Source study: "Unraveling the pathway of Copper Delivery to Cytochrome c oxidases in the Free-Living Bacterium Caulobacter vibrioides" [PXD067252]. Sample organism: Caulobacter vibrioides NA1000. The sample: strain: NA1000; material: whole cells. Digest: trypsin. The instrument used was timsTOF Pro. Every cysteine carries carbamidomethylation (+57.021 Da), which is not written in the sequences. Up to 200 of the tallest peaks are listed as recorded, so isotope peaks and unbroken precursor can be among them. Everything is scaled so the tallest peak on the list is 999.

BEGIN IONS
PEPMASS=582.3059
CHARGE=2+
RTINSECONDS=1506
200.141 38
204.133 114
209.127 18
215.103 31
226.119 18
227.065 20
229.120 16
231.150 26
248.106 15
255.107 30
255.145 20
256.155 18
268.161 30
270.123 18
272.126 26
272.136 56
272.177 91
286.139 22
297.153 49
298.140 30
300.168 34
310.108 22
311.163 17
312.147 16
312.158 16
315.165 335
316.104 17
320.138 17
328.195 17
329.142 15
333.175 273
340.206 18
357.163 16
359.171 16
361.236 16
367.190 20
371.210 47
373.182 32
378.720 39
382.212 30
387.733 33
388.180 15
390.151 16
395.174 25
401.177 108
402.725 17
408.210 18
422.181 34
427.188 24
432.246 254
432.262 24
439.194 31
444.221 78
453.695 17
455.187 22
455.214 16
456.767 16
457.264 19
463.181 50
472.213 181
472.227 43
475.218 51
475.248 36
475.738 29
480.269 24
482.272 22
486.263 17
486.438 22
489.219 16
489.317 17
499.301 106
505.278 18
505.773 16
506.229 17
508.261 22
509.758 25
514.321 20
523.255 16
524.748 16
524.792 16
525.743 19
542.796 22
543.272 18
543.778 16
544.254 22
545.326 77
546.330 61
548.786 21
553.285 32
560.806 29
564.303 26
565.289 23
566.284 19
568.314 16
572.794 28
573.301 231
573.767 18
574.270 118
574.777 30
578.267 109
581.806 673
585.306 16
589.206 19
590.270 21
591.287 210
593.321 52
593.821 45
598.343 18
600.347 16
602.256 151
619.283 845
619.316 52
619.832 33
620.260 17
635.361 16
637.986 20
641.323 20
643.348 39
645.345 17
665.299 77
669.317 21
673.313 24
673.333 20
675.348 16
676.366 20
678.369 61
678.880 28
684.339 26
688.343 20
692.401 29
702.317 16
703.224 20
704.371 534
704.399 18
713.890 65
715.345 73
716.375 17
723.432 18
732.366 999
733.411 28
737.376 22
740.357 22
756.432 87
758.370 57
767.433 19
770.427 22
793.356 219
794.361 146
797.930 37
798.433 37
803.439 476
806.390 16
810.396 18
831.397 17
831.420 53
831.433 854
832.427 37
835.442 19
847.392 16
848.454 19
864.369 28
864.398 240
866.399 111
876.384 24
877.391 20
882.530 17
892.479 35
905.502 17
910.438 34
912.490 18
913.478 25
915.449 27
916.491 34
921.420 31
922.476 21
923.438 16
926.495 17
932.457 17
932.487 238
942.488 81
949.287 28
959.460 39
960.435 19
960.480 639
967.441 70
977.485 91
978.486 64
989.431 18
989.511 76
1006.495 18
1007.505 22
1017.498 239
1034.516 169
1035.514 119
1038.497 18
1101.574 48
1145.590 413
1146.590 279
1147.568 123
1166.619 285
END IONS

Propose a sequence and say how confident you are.
RDEAFLVEGK
Estimated confidence: confident, 99%

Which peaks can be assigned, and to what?
204.133 = y2 | 333.175 = y3 | 432.246 = y4 | 545.326 = y5 | 692.401 = y6 | 892.479 = y8 | 1007.505 = y9 | 272.136 = b2 | 401.177 = b3 | 472.213 = b4 | 619.283 = b5 | 732.366 = b6 | 831.433 = b7 | 960.480 = b8 | 1017.498 = b9 | 315.165 = y3-H2O | 989.511 = y9-H2O | 255.107 = b2-NH3 | 455.187 = b4-NH3 | 602.256 = b5-NH3 | 715.345 = b6-NH3 | 472.227 = b8-NH3++ | 373.182 = a3 | 444.221 = a4 | 591.287 = a5 | 704.371 = a6 | 803.439 = a7 | 932.487 = a8 | 573.301 = prec-H2O++ | 229.120 = internal-VE | 286.139 = internal-VEG | 463.181 = internal-DEAF

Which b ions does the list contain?
b2, b3, b4, b5, b6, b7, b8 and b9.

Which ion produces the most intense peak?
Identity of m/z 732.366: b6 - the first 6 residues (RDEAFL), charge 1+.

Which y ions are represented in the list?
y2, y3, y4, y5, y6, y8 and y9.